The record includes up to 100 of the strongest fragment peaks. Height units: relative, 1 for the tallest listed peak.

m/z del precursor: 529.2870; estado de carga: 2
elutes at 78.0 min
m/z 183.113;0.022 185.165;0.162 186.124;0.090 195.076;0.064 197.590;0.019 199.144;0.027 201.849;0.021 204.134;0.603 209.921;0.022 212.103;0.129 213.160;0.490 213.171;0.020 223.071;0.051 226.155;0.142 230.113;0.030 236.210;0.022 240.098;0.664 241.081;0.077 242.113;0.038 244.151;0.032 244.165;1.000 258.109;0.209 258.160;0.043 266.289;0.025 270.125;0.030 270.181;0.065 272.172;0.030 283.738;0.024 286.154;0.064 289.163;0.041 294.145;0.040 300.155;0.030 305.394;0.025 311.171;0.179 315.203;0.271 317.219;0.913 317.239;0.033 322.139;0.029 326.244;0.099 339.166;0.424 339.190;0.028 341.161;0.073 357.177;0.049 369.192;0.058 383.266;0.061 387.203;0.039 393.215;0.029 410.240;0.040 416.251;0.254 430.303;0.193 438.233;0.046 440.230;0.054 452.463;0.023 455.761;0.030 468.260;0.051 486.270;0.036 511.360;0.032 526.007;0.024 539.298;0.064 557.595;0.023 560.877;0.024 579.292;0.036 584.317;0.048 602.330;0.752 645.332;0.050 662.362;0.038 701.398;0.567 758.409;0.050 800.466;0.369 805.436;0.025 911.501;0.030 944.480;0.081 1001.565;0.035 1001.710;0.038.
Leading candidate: EQVVWTAPK
Confidence in the match: 0.99
Other contenders: nothing close
Mods: none
Molecular formula: C49H76N12O14
Calculated monoisotopic mass: 1056.5604 Da
Explained intensity: 54%
Cleavages seen: 6 of 8
Source protein: Heterodisulfide reductase, subunit A/hydrogenase, delta subunit, putative (CT0867, Q8KE25)
Location: 96-104
Annotated peaks:
y2 244.165
y3 315.203
y4 416.251
y5 602.330
y6 701.398
y7 800.466
b2 258.109
b3 357.177
y2-H2O 226.155
y5-H2O 584.317
y8-NH3 911.501
y8-H2O^2+ 455.761
b2-H2O 240.098
b2-NH3 241.081
b3-H2O 339.166
b4-H2O 438.233
a2 230.113
internal-VV 199.144
internal-VW-CO 258.160
internal-VW 286.154
internal-VWT-H2O 369.192
internal-VWT 387.203
internal-VVWT 486.270

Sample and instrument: Source organism: Chlorobaculum tepidum TLS. The sample: material: whole cell lysate; time: 20 hours post incubation. Proteins were proteolysed with trypsin. The fragmentation method was HCD.